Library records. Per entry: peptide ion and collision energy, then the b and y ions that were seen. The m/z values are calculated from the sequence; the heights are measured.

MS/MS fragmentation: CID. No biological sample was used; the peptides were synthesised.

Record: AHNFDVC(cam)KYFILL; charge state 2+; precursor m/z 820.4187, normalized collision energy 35
	(245.186 1) y2
	(323.146 1) b3
	(358.270 1) y3
	(470.215 2) b4
	(486.721 1) b8++
	(505.338 1) y4
	(528.302 1) y8++
	(568.253 2) b9++
	(585.242 6) b5
	(641.787 18) b10++
	(659.349 1) y10++
	(668.402 1) y5
	(684.310 30) b6
	(698.329 74) b11++
	(716.371 1) y11++
	(754.871 100) b12++
	(784.900 3) y12++
	(796.497 2) y6
	(844.341 13) b7
	(956.527 4) y7
	(972.436 4) b8
	(1055.596 3) y8
	(1135.499 2) b9
	(1170.623 3) y9
	(1282.567 8) b10
	(1317.691 3) y10
	(1395.651 6) b11
	(1431.734 5) y11
	(1508.735 1) b12

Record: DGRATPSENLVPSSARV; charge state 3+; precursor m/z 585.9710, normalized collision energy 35
	(173.056 1) b2
	(173.116 1) y3++
	(251.124 1) b5++
	(260.148 1) y5++
	(274.187 1) y2
	(299.651 1) b6++
	(308.674 13) y6++
	(329.157 1) b3
	(343.167 1) b7++
	(345.224 1) y3
	(358.208 3) y7++
	(400.194 1) b4
	(407.688 1) b8++
	(432.257 1) y4
	(464.710 1) b9++
	(471.772 2) y9++
	(501.242 1) b5
	(519.289 3) y5
	(521.252 23) b10++
	(570.786 100) b11++
	(598.294 1) b6
	(616.341 59) y6
	(619.312 1) b12++
	(628.336 1) y12++
	(662.828 1) b13++
	(678.859 1) y13++
	(685.326 1) b7
	(706.344 1) b14++
	(714.378 1) y14++
	(715.410 6) y7
	(741.863 1) b15++
	(792.429 1) y15++
	(814.369 1) b8
	(819.913 2) b16++
	(820.939 1) y16++
	(828.494 1) y8
	(928.412 1) b9
	(942.537 1) y9
	(1041.496 3) b10
	(1071.579 1) y10
	(1140.564 5) b11

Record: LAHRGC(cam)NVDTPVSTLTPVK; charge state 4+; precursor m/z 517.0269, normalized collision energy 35
	(147.113 1) y1
	(172.121 1) y3++
	(179.108 15) b5+++
	(185.128 2) b2
	(239.648 1) b4++
	(246.181 1) y2
	(268.159 1) b5++
	(270.466 2) b7+++
	(279.186 2) y5++
	(303.489 1) b8+++
	(322.187 1) b3
	(329.710 10) y6++
	(343.234 9) y3
	(373.226 45) y7++
	(375.514 2) b10+++
	(405.195 1) b7++
	(407.865 74) b11+++
	(422.761 1) y8++
	(440.887 64) b12+++
	(444.282 52) y4
	(454.730 8) b8++
	(469.898 50) b13+++
	(471.287 9) y9++
	(478.288 3) b4
	(503.581 67) b14+++
	(541.275 38) b15+++
	(557.366 23) y5
	(562.767 70) b10++
	(574.958 22) b16+++
	(579.324 2) y11++
	(607.309 5) b17+++
	(611.293 16) b11++
	(627.660 5) y17+++
	(628.858 3) y12++
	(640.332 20) b18+++
	(658.413 20) y6
	(660.828 100) b12++
	(685.880 63) y13++
	(695.341 6) b6
	(704.344 20) b13++
	(745.445 73) y7
	(754.867 16) b14++
	(809.384 1) b7
	(811.409 2) b15++
	(844.514 2) y8
	(861.933 1) b16++
	(941.567 1) y9
	(1023.479 1) b9
	(1124.527 1) b10
	(1157.641 1) y11

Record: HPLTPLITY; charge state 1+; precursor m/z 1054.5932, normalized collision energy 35
	(348.203 2) b3
	(396.213 3) y3
	(449.251 21) b4
	(509.297 1) y4
	(546.303 1) b5
	(606.350 100) y5
	(659.388 7) b6
	(707.397 64) y6
	(772.472 71) b7
	(820.482 39) y7
	(873.519 62) b8
	(917.534 90) y8

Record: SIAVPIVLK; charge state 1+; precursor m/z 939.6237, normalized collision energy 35
	(272.160 1) b3
	(359.265 10) y3
	(371.229 3) b4
	(468.282 4) b5
	(472.349 1) y4
	(569.402 100) y5
	(581.366 12) b6
	(668.471 9) y6
	(680.434 10) b7
	(739.508 8) y7
	(793.518 8) b8

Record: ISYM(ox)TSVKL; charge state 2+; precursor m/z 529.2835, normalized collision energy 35
	(201.123 32) b2
	(260.197 22) y2
	(274.176 1) y5++
	(359.265 11) y3
	(364.187 5) b3
	(429.225 33) y7++
	(446.297 22) y4
	(463.736 36) b8++
	(472.742 27) y8++
	(511.222 100) b4
	(547.345 24) y5
	(612.270 10) b5
	(694.380 21) y6
	(699.302 3) b6
	(798.370 34) b7
	(857.444 51) y7
	(926.465 20) b8
	(944.476 34) y8

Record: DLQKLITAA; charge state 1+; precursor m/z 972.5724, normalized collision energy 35
	(357.177 4) b3
	(375.224 1) y4
	(485.272 7) b4
	(488.308 1) y5
	(598.356 26) b5
	(616.403 4) y6
	(711.440 65) b6
	(744.461 2) y7
	(812.488 31) b7
	(857.545 4) y8
	(883.525 100) b8

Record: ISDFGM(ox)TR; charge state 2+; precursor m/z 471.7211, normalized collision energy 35
	(175.119 1) y1
	(201.123 26) b2
	(276.167 5) y2
	(314.150 1) y5++
	(316.150 14) b3
	(371.663 9) y6++
	(415.179 6) y7++
	(423.202 3) y3
	(480.223 40) y4
	(520.240 2) b5
	(627.292 32) y5
	(667.276 2) b6
	(742.319 100) y6
	(768.323 1) b7
	(829.351 41) y7

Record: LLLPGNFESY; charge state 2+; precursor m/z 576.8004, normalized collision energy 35
	(182.081 8) y1
	(227.175 27) b2
	(269.113 5) y2
	(340.259 39) b3
	(398.156 2) y3
	(437.312 1) b4
	(494.334 2) b5
	(545.224 13) y4
	(608.377 9) b6
	(659.267 1) y5
	(716.289 1) y6
	(755.445 4) b7
	(813.341 100) y7
	(884.488 6) b8
	(926.425 1) y8
	(971.520 27) b9
	(1039.510 1) y9

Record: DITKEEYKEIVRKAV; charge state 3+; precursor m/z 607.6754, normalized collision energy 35
	(189.123 1) y2
	(229.118 4) b2
	(237.163 1) y4++
	(294.155 1) b5++
	(317.218 1) y3
	(330.166 2) b3
	(343.240 4) y6++
	(358.677 1) b6++
	(407.761 5) y7++
	(440.208 1) b7++
	(458.261 1) b4
	(471.808 5) y8++
	(473.319 5) y4
	(504.256 1) b8++
	(553.340 18) y9++
	(568.777 37) b9++
	(572.388 14) y5
	(587.304 3) b5
	(617.861 4) y10++
	(625.319 2) b10++
	(682.383 14) y11++
	(685.472 16) y6
	(716.346 10) b6
	(746.430 26) y12++
	(752.904 3) b12++
	(796.954 100) y13++
	(814.515 21) y7
	(816.951 5) b13++
	(852.470 5) b14++
	(853.496 2) y14++
	(879.409 4) b7
	(942.609 2) y8
	(1007.504 3) b8
	(1105.673 1) y9
	(1136.547 1) b9
	(1234.715 1) y10
	(1249.631 1) b10
	(1348.699 1) b11
	(1363.758 1) y11